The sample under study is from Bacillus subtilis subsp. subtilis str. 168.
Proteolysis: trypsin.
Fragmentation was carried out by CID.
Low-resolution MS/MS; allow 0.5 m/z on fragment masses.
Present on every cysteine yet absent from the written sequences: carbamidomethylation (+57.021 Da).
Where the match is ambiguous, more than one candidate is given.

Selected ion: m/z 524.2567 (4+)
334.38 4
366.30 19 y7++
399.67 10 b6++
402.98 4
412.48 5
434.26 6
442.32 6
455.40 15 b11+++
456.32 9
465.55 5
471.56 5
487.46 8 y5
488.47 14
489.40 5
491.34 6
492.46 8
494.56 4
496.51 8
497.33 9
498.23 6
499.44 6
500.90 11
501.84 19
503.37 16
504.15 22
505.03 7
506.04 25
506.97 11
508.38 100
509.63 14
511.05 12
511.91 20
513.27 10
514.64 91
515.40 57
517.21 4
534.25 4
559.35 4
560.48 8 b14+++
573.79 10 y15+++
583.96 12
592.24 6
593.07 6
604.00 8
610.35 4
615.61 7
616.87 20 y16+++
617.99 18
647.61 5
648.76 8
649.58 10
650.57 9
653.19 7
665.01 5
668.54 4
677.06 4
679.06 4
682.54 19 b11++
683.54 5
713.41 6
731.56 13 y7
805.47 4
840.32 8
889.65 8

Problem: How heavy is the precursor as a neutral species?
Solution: 2092.998 Da = 4 × (m/z − 1.00728).

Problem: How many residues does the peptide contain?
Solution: Length: 18 residues.

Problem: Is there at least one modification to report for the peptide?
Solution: Yes: oxidation on M1 and oxidation on M13.

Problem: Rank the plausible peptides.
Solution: {"M(ox)VERHEIEGHEPM(ox)AVVAK": "98%"}

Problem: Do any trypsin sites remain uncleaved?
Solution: 1 found, after R4.

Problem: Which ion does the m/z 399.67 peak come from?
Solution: The annotation at m/z 399.67 is b6++, which stands for the first 6 residues (MVERHE), charge 2+.

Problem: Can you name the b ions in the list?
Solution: b6, b11 and b14.

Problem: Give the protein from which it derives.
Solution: Bacilliredoxin BrxB (brxB, P54534), residues 116 to 133.